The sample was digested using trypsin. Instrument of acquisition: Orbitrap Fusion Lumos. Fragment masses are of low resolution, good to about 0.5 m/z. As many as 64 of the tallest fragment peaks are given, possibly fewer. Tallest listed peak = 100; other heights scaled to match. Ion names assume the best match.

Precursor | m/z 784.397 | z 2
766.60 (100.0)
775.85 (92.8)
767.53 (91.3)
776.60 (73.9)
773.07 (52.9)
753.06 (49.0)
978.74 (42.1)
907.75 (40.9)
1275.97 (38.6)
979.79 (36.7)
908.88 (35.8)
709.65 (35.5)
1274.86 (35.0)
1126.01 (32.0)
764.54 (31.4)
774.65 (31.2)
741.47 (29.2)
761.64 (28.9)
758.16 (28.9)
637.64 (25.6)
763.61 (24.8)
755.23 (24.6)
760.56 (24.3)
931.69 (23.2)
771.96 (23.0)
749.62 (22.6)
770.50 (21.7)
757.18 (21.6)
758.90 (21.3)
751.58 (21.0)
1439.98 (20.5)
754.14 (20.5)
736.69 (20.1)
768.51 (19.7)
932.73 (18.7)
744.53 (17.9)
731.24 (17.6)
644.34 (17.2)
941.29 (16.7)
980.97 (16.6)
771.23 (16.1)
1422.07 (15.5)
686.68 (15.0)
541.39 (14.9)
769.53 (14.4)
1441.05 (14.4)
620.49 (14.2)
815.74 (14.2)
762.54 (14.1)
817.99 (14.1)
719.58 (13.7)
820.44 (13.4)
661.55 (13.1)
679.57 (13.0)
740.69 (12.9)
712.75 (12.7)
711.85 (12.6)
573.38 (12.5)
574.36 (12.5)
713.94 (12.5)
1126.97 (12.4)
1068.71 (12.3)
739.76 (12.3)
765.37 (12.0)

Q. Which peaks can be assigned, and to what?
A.
ion	m/z
y5	637.64
y6	736.69
y8	907.75
y9	978.74
y13	1439.98
b6	661.55
b9	931.69
b12	1274.86
y5-NH3	620.49
y6-NH3	719.58
precursor-H2O 2+	775.85
y13 isotope	1441.05

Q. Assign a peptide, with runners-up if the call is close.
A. KGEQFAGNVNTQFK, high

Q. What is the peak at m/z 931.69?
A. The peak at m/z 931.69 is assigned to b9, which represents the first 9 residues (KGEQFAGNV), charge 1+.

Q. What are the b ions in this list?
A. b6, b9 and b12.